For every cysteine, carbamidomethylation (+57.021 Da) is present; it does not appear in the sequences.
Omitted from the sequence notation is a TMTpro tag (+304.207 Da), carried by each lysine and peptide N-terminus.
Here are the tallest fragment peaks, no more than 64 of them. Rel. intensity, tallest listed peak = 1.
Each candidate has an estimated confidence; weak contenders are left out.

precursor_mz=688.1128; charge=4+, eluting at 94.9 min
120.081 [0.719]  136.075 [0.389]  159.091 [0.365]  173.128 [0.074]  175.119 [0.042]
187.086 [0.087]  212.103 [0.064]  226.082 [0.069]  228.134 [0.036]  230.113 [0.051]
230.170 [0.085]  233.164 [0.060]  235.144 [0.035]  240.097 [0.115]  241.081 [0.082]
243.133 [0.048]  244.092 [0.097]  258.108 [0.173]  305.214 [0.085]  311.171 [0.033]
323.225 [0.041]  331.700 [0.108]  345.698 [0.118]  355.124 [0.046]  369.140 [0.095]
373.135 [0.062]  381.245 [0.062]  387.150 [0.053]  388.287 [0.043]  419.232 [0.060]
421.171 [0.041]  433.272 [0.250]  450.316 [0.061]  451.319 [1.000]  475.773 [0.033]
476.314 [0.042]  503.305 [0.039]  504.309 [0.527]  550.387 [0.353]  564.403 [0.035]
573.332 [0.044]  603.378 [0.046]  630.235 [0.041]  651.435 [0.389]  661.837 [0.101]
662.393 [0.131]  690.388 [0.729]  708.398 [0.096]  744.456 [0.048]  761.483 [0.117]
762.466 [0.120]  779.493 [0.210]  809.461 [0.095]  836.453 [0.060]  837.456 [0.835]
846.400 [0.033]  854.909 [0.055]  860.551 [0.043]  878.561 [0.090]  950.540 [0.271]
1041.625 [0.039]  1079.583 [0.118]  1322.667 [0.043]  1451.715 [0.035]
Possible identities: {"QAWFIENEEQEYVQTVK": "confident"}
Chemical formula: C113[13C]14H191N25[15N]4O38 | Calculated monoisotopic mass: 2748.4256 Da | Share of listed intensity explained: 84% | From protein: Annexin A1 (ANXA1, P04083) | Protein's organism: Homo sapiens | Observed mass: 2748.422 Da | Residues whose order the peaks leave open: N7-E8, Q10-E11
Ion assignments:
120.081  imm F
136.075  imm Y
159.091  imm W
212.103  int. QT-H2O
226.082  int. EN-H2O
228.134  int. VQ
230.113  int. QT
240.097  int. EQ-H2O
243.133  int. IE
244.092  int. EN
258.108  int. EQ
305.214  cleaved tag
355.124  int. ENE-H2O
369.140  int. EEQ-H2O
373.135  int. ENE
381.245  y(4)-H2O²⁺
387.150  int. EEQ
421.171  int. QEY
433.272  b(1)
451.319  y(1)
476.314  a(2)
504.309  b(2)
550.387  y(2)
651.435  y(3)
662.393  a(3)
690.388  b(3)
761.483  y(4)-H2O
762.466  y(4)-NH3
779.493  y(4)
809.461  a(4)
837.456  b(4)
860.551  y(5)-H2O
878.561  y(5)
950.540  b(5)
1041.625  y(6)
1079.583  b(6)
1322.667  b(8)
1451.715  b(9)

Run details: Sample: Homo sapiens. Enzyme used for proteolysis: trypsin. Fragment spectra were generated by HCD and measured on Orbitrap Exploris 480.